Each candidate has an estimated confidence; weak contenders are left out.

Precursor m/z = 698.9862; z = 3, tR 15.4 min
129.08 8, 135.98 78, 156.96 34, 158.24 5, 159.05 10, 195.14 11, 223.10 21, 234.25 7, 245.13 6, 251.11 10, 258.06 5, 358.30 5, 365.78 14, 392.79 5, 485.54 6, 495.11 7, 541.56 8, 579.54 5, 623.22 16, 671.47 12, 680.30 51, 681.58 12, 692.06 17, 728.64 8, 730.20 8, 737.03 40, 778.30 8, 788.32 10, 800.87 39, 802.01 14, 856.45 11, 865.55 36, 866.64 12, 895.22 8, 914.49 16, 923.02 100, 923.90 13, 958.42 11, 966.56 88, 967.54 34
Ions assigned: 730.20 -> y6, 365.78 -> y6^2+, 680.30 -> y12^2+, 737.03 -> y13^2+, 800.87 -> y14^2+, 865.55 -> y15^2+, 923.02 -> y16^2+, 966.56 -> y17^2+, 251.11 -> b2, 495.11 -> b4, 156.96 -> y1-H2O, 158.24 -> y1-NH3, 671.47 -> y12-H2O^2+, 856.45 -> y15-H2O^2+, 223.10 -> a2, 623.22 -> b5 or y11^2+, 135.98 -> imm Y
Rank 1: YSDEQLNSGRQSPSQNER (prob. 90%)
PTMs: none
Elemental formula: C83H131N29O35
Precursor mass error: +0.3 ppm
Matched intensity: 70%
Bonds covered: 7 of 17
Protein's organism: Mus musculus
Residues the ladder does not order: N7-S12, P13-R18

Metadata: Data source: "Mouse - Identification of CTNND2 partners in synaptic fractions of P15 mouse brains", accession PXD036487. The sample was taken from Mus musculus. Recorded for this sample: strain: Swiss; material: brain synaptic membrane fraction; time: postnatal day 15. Proteolytic enzyme: trypsin. Instrument used: Orbitrap Fusion. Fragmentation used: HCD. Fragment m/z values are accurate only to about 0.5.